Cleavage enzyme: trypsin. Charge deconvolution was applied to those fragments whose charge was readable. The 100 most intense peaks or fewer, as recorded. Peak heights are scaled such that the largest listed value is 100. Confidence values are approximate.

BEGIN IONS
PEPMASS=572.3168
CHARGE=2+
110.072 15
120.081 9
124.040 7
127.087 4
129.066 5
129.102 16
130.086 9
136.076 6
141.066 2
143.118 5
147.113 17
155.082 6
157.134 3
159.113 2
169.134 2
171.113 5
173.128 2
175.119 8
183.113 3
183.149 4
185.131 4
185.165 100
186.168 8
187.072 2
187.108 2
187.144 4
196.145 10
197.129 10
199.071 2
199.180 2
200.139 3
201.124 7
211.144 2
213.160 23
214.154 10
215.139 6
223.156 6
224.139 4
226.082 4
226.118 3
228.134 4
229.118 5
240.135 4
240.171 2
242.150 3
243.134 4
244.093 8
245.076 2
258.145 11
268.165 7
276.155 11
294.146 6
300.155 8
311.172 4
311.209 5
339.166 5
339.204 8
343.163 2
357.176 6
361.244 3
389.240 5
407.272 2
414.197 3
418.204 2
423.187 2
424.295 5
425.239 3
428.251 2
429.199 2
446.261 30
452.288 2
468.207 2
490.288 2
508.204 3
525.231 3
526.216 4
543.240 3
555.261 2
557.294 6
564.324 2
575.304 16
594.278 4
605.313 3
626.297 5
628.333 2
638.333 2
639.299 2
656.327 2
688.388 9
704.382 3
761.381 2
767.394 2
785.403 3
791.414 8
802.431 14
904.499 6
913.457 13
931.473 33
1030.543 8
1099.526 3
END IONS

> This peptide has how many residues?
It contains 10 residues.

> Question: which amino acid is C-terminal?
Lysine, symbol K.

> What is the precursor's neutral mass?
1142.619 Da, the result of (m/z minus 1.00728) times 2.

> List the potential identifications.
LVENLEGLEK
Confidence in the match: 99%

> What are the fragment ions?
y1-H2O 129.102; y1-NH3 130.086; int GL-CO 143.118; y1 147.113; int GL 171.113; a2 185.165; a2 M+1 186.168; int EG 187.072; int NL-CO 200.139; int VE-CO 201.124; b2 213.160; int LE-CO 215.139; int EN-H2O 226.082; int NL 228.134; int VE 229.118; int LE 243.134; int EN 244.093; y2-H2O 258.145; y2 276.155; int LEG 300.155; int ENL-H2O 339.166; int VEN 343.163; int ENL 357.176; y3 389.240; int NLEG 414.197; y4-H2O 428.251; int EGLE 429.199; y4 446.261; y5-H2O 557.294; y5 575.304; y6 688.388; y7-NH3 785.403; y7 802.431; y8-H2O 913.457; y8 931.473; y9 1030.543

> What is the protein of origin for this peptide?
Nondiscriminating glutamyl-tRNA synthetase EARS2, mitochondrial (LOC118262184, A0A9R0DUC7, Spodoptera frugiperda), residues 432 to 441; it is shared, with other genes numbering 1.

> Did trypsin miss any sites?
None present.